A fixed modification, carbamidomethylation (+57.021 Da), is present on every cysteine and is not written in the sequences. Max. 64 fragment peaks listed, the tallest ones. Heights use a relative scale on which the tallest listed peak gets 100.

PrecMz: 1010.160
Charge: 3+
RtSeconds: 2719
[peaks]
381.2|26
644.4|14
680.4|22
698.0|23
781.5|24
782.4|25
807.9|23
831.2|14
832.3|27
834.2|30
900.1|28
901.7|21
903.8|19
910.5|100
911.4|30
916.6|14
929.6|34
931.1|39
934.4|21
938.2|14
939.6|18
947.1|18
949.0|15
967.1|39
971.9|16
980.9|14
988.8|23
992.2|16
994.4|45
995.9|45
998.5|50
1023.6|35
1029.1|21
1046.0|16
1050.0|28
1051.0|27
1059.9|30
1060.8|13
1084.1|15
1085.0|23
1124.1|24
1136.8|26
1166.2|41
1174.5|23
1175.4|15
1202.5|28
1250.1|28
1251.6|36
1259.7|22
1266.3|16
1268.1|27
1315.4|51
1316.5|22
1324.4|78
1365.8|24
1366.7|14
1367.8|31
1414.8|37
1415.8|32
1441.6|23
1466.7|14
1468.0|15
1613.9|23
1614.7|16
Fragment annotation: 381.2 y3; 680.4 y5; 781.5 y6; 910.5 y7; 1023.6 y8; 1136.8 y9; 1251.6 y10; 1365.8 y11; 1466.7 y12; 1613.9 y13; 1029.1 y18^2; 1414.8 b13; 832.3 b15^2; 1059.9 b19^2; 1124.1 b20^2; 1174.5 b21^2; 1324.4 b23^2; 1367.8 b24^2; 1441.6 b25^2; 1315.4 b23-H2O^2 or b12; 911.4 y7+i; 1366.7 y11+i; 1415.8 b13+i; 1614.7 y13+i
Top candidate: LEADHEYLTEGGVFTNDLIETWISFK via the M+1 peak (very low, 35%); else LEADHEYLTEGGVFTN(+0.98)DLIETWISFK (very low, 20%); else none of these (low, 45%)
Measured neutral mass: 3027.458 Da (M+1 peak)

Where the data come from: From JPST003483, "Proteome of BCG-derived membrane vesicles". In terms of species, the sample is from Mycobacterium tuberculosis variant bovis BCG. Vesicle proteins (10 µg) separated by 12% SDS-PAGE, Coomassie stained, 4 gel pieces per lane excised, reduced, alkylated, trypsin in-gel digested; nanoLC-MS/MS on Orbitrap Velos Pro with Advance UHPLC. The peptides result from digestion with trypsin. Spectrometer: LTQ Orbitrap Velos Pro. MS2 resolution: low (0.5 m/z tolerance).